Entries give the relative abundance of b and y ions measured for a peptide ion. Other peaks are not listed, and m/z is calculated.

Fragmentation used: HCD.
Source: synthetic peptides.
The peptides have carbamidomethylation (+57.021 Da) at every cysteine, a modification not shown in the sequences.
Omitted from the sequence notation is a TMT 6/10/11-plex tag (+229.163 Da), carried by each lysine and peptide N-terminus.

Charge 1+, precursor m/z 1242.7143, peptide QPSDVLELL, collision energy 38
> 245.186,1 = y2
> 358.229,100 = b1
> 455.282,4 = b2
> 542.314,5 = b3
> 657.341,95 = b4
> 756.409,23 = b5
> 869.493,15 = b6
> 998.536,15 = b7
> 1111.620,2 = b8

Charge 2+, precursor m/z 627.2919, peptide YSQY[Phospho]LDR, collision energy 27
> 175.119,100 = y1
> 290.146,5 = y2
> 393.234,19 = b1
> 403.230,2 = y3
> 480.266,4 = b2
> 608.324,5 = b3
> 646.260,1 = y4
> 851.354,4 = b4
> 861.350,8 = y6
> 964.438,5 = b5
> 1079.465,31 = b6

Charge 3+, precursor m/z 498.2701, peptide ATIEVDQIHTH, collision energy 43
> 156.077,25 = y1
> 197.595,3 = y3^2+
> 257.124,20 = y2
> 301.207,32 = b1
> 394.183,11 = y3
> 402.255,100 = b2
> 507.267,3 = y4
> 515.339,56 = b3
> 635.326,1 = y5
> 644.382,71 = b4
> 743.450,4 = b5
> 750.353,4 = y6
> 858.477,11 = b6
> 986.536,2 = b7

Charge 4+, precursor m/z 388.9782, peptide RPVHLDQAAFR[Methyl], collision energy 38
> 189.135,41 = y1
> 193.639,3 = b1^2+
> 240.489,8 = b4^3+
> 291.700,9 = b3^2+
> 316.526,18 = b6^3+
> 336.203,41 = y2
> 359.212,3 = b7^3+
> 360.229,100 = b4^2+
> 386.271,4 = b1
> 407.240,54 = y3
> 416.771,17 = b5^2+
> 474.285,94 = b6^2+
> 478.277,21 = y4
> 538.314,10 = b7^2+
> 582.393,13 = b3
> 606.336,4 = y5
> 719.451,5 = b4
> 947.562,2 = b6

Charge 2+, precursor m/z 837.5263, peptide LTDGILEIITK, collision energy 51
> 343.254,98 = b1
> 376.276,35 = y1
> 444.302,17 = b2
> 477.323,24 = y2
> 559.329,100 = b3
> 590.407,8 = y3
> 616.350,81 = b4
> 703.492,4 = y4
> 729.434,39 = b5
> 832.534,1 = y5
> 842.518,20 = b6
> 971.561,14 = b7

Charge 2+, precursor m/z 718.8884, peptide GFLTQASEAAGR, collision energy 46
> 175.119,85 = y1
> 232.140,19 = y2
> 287.192,100 = b1
> 303.178,18 = y3
> 331.167,2 = y7^2+
> 374.215,66 = y4
> 434.260,99 = b2
> 503.257,7 = y5
> 547.344,62 = b3
> 590.289,9 = y6
> 648.392,33 = b4
> 661.326,11 = y7
> 776.450,21 = b5
> 789.385,4 = y8
> 847.488,9 = b6
> 890.433,7 = y9
> 934.520,5 = b7
> 1003.517,4 = y10
> 1063.562,3 = b8
> 1150.585,1 = y11

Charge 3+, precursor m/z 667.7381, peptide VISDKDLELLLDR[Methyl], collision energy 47
> 189.135,100 = y1
> 304.162,6 = y2
> 329.239,44 = b1
> 417.246,5 = y3
> 442.323,13 = b2
> 501.323,2 = b5^2+
> 529.355,4 = b3
> 530.330,5 = y4
> 558.837,28 = b6^2+
> 615.379,6 = b7^2+
> 643.414,9 = y5
> 644.382,15 = b4
> 679.416,4 = y9^2+
> 679.900,22 = b8^2+
> 736.442,3 = b9^2+
> 736.930,3 = y10^2+
> 772.456,3 = y6
> 836.988,1 = y12^2+
> 885.540,12 = y7
> 1000.567,3 = y8
> 1116.667,1 = b6

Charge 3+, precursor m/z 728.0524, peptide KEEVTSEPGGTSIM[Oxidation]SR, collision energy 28
> 175.119,2 = y1
> 262.151,1 = y2
> 294.218,1 = b1^2+
> 358.739,6 = b2^2+
> 423.260,12 = b3^2+
> 461.227,27 = y9^2+
> 472.794,12 = b4^2+
> 523.318,12 = b5^2+
> 566.834,10 = b6^2+
> 609.302,2 = y5
> 631.356,100 = b7^2+
> 679.882,6 = b8^2+
> 708.393,5 = b9^2+
> 710.350,1 = y6
> 736.904,2 = b10^2+
> 767.372,2 = y7
> 787.427,2 = b11^2+
> 830.943,2 = b12^2+
> 921.446,21 = y9
> 1050.488,1 = y10
> 1137.521,2 = y11

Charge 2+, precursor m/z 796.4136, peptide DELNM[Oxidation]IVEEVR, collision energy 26
> 175.119,39 = y1
> 274.187,100 = y2
> 345.197,37 = b1
> 403.230,25 = y3
> 474.240,32 = b2
> 532.273,9 = y4
> 587.324,14 = b3
> 631.341,15 = y5
> 701.367,11 = b4
> 744.425,9 = y6
> 848.402,14 = b5
> 961.486,18 = b6
> 1005.503,7 = y8
> 1060.555,15 = b7
> 1118.587,16 = y9
> 1189.597,15 = b8
> 1247.630,15 = y10
> 1318.640,39 = b9
> 1417.708,13 = b10

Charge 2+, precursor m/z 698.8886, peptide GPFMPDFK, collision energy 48
> 287.192,86 = b1
> 376.276,40 = y1
> 384.244,22 = b2
> 523.344,88 = y2
> 531.313,100 = b3
> 638.371,9 = y3
> 662.353,21 = b4
> 735.424,40 = y4
> 866.464,4 = y5
> 874.433,12 = b6

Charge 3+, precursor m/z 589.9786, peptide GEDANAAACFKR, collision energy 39
> 175.119,55 = y1
> 266.692,3 = y2^2+
> 287.192,10 = b1
> 340.226,7 = y3^2+
> 416.234,17 = b2
> 420.242,6 = y4^2+
> 455.760,7 = y5^2+
> 491.279,9 = y6^2+
> 526.797,11 = y7^2+
> 531.261,100 = b3
> 532.377,3 = y2
> 583.819,11 = y8^2+
> 602.298,44 = b4
> 619.337,88 = y9^2+
> 676.851,19 = y10^2+
> 679.445,5 = y3
> 716.341,72 = b5
> 741.372,9 = y11^2+
> 787.378,35 = b6
> 797.408,44 = b11^2+
> 839.476,9 = y4
> 858.415,18 = b7
> 910.513,12 = y5
> 929.453,13 = b8
> 981.550,10 = y6
> 1052.587,6 = y7
> 1089.483,4 = b9
> 1166.630,5 = y8
> 1236.552,2 = b10

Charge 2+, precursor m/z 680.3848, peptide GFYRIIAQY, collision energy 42
> 182.081,32 = y1
> 287.192,32 = b1
> 310.140,8 = y2
> 377.216,96 = b4^2+
> 433.758,8 = b5^2+
> 434.260,100 = b2
> 490.300,24 = b6^2+
> 525.819,16 = b7^2+
> 589.848,20 = b8^2+
> 597.323,84 = b3
> 753.424,20 = b4
> 763.446,16 = y6
> 866.509,16 = b5
> 926.509,12 = y7
> 979.593,8 = b6
> 1050.630,8 = b7
> 1073.578,8 = y8

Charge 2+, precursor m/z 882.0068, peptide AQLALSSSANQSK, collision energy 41
> 301.207,57 = b1
> 376.276,24 = y1
> 429.266,100 = b2
> 463.308,28 = y2
> 542.350,58 = b3
> 591.366,12 = y3
> 613.387,66 = b4
> 705.409,12 = y4
> 726.471,24 = b5
> 776.446,9 = y5
> 813.503,13 = b6
> 863.478,7 = y6
> 900.535,4 = b7
> 950.510,7 = y7
> 987.567,5 = b8
> 1037.542,11 = y8
> 1058.604,2 = b9
> 1150.627,6 = y9
> 1172.647,4 = b10
> 1221.664,6 = y10
> 1300.706,1 = b11
> 1334.748,2 = y11